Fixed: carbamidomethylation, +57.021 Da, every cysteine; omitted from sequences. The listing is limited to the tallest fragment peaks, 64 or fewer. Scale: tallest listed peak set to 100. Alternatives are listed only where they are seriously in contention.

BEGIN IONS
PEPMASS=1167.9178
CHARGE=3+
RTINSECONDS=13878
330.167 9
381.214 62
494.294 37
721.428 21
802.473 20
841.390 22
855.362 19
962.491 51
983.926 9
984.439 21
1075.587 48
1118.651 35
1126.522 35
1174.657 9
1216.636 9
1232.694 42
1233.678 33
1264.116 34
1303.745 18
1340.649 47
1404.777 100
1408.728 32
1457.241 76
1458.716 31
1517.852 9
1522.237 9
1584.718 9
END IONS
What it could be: {"DSVHGPFDGTITIDEANNTITANGNLIQVIYAK": "highly likely"}
Mods: none
Precursor mass error: -3.1 ppm
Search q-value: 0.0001
Protein match: Glyceraldehyde-3-phosphate dehydrogenase (gapB, Q88KZ0)
Protein's organism: Pseudomonas putida
Measured neutral mass: 3500.732 Da
Peak annotations:
330.167: TID internal
381.214: y3
494.294: y4
721.428: y6
855.362: b8
983.926: b19-H2O++
984.439: b19-NH3++
1118.651: y10
1126.522: b11
1232.694: y11
1303.745: y12
1340.649: b13
1404.777: y13
1517.852: y14
1584.718: b15

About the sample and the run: Sample origin: Pseudomonas putida KT2440. Sample conditions: strain: PaW85 (KT2440 isogenic); material: whole cells; genotype: wild type; medium: M9 glucose + casamino acids; time: mid-log phase. Enzyme: trypsin. Acquisition instrument: LTQ Orbitrap XL.